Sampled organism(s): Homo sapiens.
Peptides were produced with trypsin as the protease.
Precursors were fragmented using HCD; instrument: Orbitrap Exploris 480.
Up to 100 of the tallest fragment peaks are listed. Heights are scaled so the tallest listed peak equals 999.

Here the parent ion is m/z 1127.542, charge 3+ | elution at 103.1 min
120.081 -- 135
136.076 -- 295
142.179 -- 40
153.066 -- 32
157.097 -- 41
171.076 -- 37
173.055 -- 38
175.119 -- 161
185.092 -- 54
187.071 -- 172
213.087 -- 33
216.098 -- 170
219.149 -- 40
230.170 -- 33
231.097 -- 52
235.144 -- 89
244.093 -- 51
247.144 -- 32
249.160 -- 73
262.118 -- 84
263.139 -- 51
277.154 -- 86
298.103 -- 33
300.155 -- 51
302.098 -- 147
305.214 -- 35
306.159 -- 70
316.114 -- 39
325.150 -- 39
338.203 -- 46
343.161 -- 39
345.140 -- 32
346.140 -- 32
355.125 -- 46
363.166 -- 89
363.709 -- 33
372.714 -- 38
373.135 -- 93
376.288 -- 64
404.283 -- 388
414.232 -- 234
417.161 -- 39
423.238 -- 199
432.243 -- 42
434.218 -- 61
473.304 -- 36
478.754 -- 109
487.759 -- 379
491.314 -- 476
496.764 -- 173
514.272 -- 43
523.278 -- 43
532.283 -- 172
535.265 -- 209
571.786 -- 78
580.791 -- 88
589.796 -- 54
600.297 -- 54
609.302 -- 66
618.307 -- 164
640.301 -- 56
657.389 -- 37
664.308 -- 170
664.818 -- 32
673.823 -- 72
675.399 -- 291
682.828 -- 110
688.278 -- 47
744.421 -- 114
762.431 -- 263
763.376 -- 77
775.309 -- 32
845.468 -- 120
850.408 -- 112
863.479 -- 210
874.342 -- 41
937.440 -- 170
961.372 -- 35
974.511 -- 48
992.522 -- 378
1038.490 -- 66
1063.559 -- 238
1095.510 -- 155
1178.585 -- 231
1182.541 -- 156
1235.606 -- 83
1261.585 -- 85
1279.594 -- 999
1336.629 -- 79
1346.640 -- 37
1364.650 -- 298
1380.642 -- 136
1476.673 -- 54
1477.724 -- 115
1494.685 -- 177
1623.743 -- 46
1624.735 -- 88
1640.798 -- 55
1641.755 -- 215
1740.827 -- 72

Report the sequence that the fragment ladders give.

Precursor at m/z 1127.542 and 3+, hence neutral mass 3379.604 Da.

y-ion series, C-terminus onward, starting at 19.018 (water plus a proton):
y1 175.119: +156.101 = R
y2 306.159: +131.040 = M
y3 434.218: +128.059 = Q
y4 535.265: +101.047 = T
y5 664.308: +129.043 = E
y6 763.376: +99.068 = V
y7 850.408: +87.032 = S
y8 937.440: +87.032 = S
y9 1038.490: +101.050 = T
y10 1095.510: +57.020 = G
y11 1182.541: +87.031 = S
y12 1279.594: +97.053 = P
y13 1380.642: +101.048 = T
y14 1494.685: +114.043 = N
y15 1641.755: +147.070 = F
y16 1740.827: +99.072 = V
From the final y ion to the full peptide (MH+): 1639.78 = an unassigned stretch

With a proton (1.007) as the starting point, the b ladder from the N-terminus reads:
b1 404.283: +403.276 = V with the terminal +304.21
b2 491.314: +87.031 = S
b4 675.399: +184.085 = a mass that would fit P + S
b5 762.431: +87.032 = S
b6 863.479: +101.048 = T
b7 992.522: +129.043 = E
b8 1063.559: +71.037 = A
b9 1178.585: +115.026 = D
b10 1235.606: +57.021 = G
b11 1364.650: +129.044 = E
b12 1477.724: +113.074 = L/I
b13 1640.798: +163.074 = Y

These steps get as far as [TMTpro]-VS[gap 184.085]STEADGELYVFNTPSGTSSVETQMR, leaving the gaps open. I and L are not distinguished.

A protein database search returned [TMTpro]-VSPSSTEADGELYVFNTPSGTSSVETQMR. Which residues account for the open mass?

The gap of 184.085 is PS, calculated 184.085.
Peptide mass: 3379.605 Da (calculated).

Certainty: confident, 99%
Fragment ions: 175.119 = y1, 306.159 = y2, 434.218 = y3, 535.265 = y4, 664.308 = y5, 763.376 = y6, 850.408 = y7, 937.440 = y8, 1038.490 = y9, 1095.510 = y10, 1182.541 = y11, 1279.594 = y12, 640.301 = y12^2, 1380.642 = y13, 1494.685 = y14, 1641.755 = y15, 1740.827 = y16, 404.283 = b1, 491.314 = b2, 675.399 = b4, 762.431 = b5, 863.479 = b6, 992.522 = b7, 1063.559 = b8, 1178.585 = b9, 1235.606 = b10, 1364.650 = b11, 1477.724 = b12, 1640.798 = b13, 1261.585 = y12-H2O, 1476.673 = y14-H2O, 1623.743 = y15-H2O, 1624.735 = y15-NH3, 473.304 = b2-H2O, 657.389 = b4-H2O, 744.421 = b5-H2O, 845.468 = b6-H2O, 974.511 = b7-H2O, 1346.640 = b11-H2O, 376.288 = a1, 157.097 = SP-CO internal, 173.055 = DG internal, 185.092 = SP internal, 187.071 = AD internal, 213.087 = TE-H2O internal, 216.098 = NT internal, 219.149 = VF-CO internal, 231.097 = TE internal, 235.144 = YV-CO internal, 244.093 = ADG internal, 247.144 = VF internal, 249.160 = LY-CO internal, 262.118 = FN internal, 263.139 = YV internal, 277.154 = LY internal, 298.103 = EAD-H2O internal, 300.155 = GEL internal, 302.098 = DGE internal, 316.114 = EAD internal, 343.161 = TPSG internal, 363.166 = FNT internal, 373.135 = EADG internal, 417.161 = TEAD internal, 120.081 = imm(F), 136.076 = imm(Y), 305.214 = cleaved tag